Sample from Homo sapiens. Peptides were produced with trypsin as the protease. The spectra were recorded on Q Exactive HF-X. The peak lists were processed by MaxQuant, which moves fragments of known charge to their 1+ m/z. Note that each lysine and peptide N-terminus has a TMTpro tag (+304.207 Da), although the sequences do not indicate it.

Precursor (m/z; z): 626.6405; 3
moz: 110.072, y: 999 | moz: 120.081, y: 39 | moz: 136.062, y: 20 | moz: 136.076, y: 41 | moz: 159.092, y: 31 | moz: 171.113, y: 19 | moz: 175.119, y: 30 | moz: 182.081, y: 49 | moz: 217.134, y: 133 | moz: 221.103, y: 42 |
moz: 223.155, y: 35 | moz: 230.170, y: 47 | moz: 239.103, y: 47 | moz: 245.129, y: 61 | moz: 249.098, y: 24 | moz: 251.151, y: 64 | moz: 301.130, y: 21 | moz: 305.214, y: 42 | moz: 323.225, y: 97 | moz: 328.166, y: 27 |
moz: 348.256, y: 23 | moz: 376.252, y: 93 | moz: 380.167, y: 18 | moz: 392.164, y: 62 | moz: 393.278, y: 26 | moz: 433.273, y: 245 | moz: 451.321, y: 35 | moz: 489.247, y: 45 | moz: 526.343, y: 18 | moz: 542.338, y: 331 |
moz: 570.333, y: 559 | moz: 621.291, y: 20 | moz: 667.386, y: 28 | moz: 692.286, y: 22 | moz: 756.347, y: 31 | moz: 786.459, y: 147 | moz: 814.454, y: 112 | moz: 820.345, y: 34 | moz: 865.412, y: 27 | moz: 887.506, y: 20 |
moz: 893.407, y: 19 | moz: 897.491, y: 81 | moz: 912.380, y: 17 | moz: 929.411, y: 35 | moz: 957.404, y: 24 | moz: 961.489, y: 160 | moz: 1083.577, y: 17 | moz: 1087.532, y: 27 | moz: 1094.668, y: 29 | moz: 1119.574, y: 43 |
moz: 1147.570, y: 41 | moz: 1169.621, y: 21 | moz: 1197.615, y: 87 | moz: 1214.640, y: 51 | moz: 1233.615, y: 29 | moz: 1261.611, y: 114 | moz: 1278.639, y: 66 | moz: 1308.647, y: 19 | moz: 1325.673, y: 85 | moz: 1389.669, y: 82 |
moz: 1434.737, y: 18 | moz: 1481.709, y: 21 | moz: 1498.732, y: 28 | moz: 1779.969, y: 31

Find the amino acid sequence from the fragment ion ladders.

With m/z 626.6405 and charge 3+, the precursor has a neutral mass of 1876.900 Da.

Start at 19.018 (water plus a proton) and follow the y series from the C-terminus:
y1 182.081: +163.063 = Y
y2 239.103: +57.022 = G
y4 489.247: +250.144 = perhaps H + L/I (order unknown)
From the last y ion up to MH+: 1388.66 = unidentified residues

b series, read from the N-terminus, starting from a proton (1.007):
b1 376.252: +375.245 = A with the terminal +304.21
b2 433.273: +57.021 = G
b3 570.333: +137.060 = H
b4 667.386: +97.053 = P
b5 814.454: +147.068 = F
b6 961.489: +147.035 = M(+15.99)
b7 1147.570: +186.081 = W
b8 1261.611: +114.041 = N
b9 1389.669: +128.058 = Q

These singly charged ions give only part of the sequence: AGHPFM[Oxidation]WNQ(250.144 Da)GY.

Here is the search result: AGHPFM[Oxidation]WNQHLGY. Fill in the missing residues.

250.144 = HL (calculated 250.143)
Total: 1876.900 Da calculated, 1876.900 Da from the precursor.

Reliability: confident
Peak assignments:
110.07 imm H
120.08 imm F
136.08 imm Y
159.09 imm W
171.11 int(LG)
182.08 y1
223.16 int(HL-CO)
239.10 y2
245.13 y4²⁺
251.15 int(HL)
301.13 int(WN)
305.21 intact tag
348.26 a1
376.25 b1
380.17 int(NQH)
392.16 int(PFM[Oxidation])
433.27 b2
489.25 y4
542.34 a3
570.33 b3
667.39 b4
692.29 int(PFM[Oxidation]WN)
786.46 a5
814.45 b5
820.35 int(PFM[Oxidation]WNQ)
897.49 b6-CH4SO
961.49 b6
1083.58 b7-CH4SO
1119.57 a7
1147.57 b7
1197.62 b8-CH4SO
1233.62 a8
1261.61 b8
1325.67 b9-CH4SO
1389.67 b9